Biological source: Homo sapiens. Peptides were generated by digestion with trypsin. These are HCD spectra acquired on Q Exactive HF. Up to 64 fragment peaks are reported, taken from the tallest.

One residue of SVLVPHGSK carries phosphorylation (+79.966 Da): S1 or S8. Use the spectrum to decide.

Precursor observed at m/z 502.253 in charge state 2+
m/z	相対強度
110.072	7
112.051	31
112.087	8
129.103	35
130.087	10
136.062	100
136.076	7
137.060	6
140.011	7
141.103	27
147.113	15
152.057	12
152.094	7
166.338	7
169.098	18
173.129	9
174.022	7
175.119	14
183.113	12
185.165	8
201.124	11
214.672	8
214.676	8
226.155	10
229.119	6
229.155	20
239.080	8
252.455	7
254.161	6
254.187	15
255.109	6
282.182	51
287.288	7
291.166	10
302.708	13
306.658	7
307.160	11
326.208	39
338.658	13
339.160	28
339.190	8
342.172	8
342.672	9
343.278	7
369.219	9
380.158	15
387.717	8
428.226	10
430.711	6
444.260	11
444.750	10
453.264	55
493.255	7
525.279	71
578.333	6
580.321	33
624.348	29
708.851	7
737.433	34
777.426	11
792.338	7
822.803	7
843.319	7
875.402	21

Supporting ion data: y(5) at 525.279, y(6) at 624.348 and y(7) at 737.433. Fit: S1, not S8. The site is S1: S[Phospho]VLVPHGSK.

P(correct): 99%
Fragment ions:
110.07: Imm-H
129.10: y(1)-H2O
130.09: y(1)-NH3
140.01: a(1)
147.11: y(1)
169.10: b(2)-H3PO4
239.08: a(2)
282.18: b(3)-H3PO4
291.17: y(3)
369.22: y(7)²⁺
380.16: b(3)
428.23: y(4)
453.26: p-H3PO4²⁺
525.28: y(5)
624.35: y(6)
737.43: y(7)